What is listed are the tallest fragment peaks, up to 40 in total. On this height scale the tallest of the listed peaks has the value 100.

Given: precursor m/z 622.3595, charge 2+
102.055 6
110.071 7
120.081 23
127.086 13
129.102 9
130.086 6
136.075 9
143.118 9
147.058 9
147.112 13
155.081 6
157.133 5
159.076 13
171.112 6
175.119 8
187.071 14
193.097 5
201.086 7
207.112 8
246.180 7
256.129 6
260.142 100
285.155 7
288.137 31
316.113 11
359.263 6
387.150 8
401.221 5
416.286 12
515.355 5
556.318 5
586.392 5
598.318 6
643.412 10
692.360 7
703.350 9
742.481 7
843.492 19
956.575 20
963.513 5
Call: (carb)-MLLGAEAVGLVK
Match confidence: 99%
PTMs: carbamylation on the N-terminus; Molecular formula: C55H98N14O16S; Matched intensity: 59%; Bond coverage: 8 of 11; Protein: Anoctamin-10 (ANO10, Q9NW15); Location: 79-90; Residues the ladder does not order: M1-L2, G4-E6
Fragment annotation: {"102.055": "imm(E)", "129.102": "y1-H2O", "130.086": "y1-NH3", "143.118": "internal LG-CO", "147.058": "a1", "147.112": "y1", "171.112": "internal LG", "201.086": "internal AE", "246.180": "y2", "260.142": "a2", "288.137": "b2", "359.263": "y3", "401.221": "b3", "416.286": "y4", "515.355": "y5", "586.392": "y6", "843.492": "y9", "956.575": "y10"}

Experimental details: This sample is of Homo sapiens origin. The sample: run type: fraction series; strain: HCCLM3; material: cells; health: hepatocellular carcinoma; method: Q Exactive, data-dependent LC-MS/MS. The spectra were recorded with HCD fragmentation.